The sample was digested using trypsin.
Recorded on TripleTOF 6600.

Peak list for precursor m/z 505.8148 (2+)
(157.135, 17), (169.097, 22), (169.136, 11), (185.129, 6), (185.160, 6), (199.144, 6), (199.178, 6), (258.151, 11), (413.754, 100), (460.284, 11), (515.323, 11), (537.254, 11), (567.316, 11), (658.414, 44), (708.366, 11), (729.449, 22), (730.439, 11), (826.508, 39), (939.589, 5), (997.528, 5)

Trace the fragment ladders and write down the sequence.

Precursor record: m/z 505.8148 | charge 2+ | neutral mass 1009.615 Da.

Here is the y series, read from the C-terminus and starting from water plus a proton (19.018):
y? 460.284: +441.266 = a gap of unknown composition
y? 658.414: +198.130 = tentatively V + V
y? 729.449: +71.035 = A
y? 826.508: +97.059 = P
y? 939.589: +113.081 = L/I
Last y -> MH+ (whole peptide): 71.03 = A

Putting the steps together: ALPA[gap 198.130][gap 441.266]. This is not a full sequence. Each L may be isoleucine.

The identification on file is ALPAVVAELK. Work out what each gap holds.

- VV: calculated 198.137, observed 198.130
- AELK: calculated 441.259, observed 441.266
Its calculated mass is 1009.617 Da, and the precursor gives 1009.615.

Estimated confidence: firm
Identified fragments: a2 = 157.135; int. PA = 169.097; b2 = 185.129; int. VV = 199.144; y8 2+ = 413.754; y4 = 460.284; int. PAVVAE = 567.316; y6 = 658.414; y7 = 729.449; y8 = 826.508; y9 = 939.589